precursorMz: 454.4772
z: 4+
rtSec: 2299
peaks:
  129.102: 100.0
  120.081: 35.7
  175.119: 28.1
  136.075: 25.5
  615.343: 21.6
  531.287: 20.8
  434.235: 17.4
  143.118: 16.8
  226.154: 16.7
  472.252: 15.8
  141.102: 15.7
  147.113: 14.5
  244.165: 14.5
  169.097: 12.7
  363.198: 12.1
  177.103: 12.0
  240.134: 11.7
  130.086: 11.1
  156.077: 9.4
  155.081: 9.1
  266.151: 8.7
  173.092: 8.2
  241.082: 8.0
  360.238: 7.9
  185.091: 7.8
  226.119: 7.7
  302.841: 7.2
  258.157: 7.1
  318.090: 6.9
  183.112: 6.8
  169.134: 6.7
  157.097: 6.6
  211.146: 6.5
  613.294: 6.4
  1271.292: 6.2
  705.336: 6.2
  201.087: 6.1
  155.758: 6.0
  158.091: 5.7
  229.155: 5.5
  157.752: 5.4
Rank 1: KGNEKDKEEEPPASTR
Confidence: fairly confident, 90%
Competing matches: n/a
Modifications: none
Chemical formula: C74H123N23O30
Calculated monoisotopic mass: 1813.8806 Da
Precursor mass error: -0.5 ppm
Matched intensity: 20%
Neutral mass: 1813.880 Da
Order not shown by the fragments: K1-P11, S14-T15
Annotated peaks: 158.091: y(1)-17; 169.097: b(2)-17; 175.119: y(1); 258.157: y(2)-18; 266.151: y(5)(2+); 363.198: y(3); 434.235: y(4); 531.287: y(5)

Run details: Sample conditions: material: conidial surface peptides (trypsin shaving); medium: potato dextrose agar. Peptides were generated by digestion with trypsin. Instrument used: Q Exactive HF.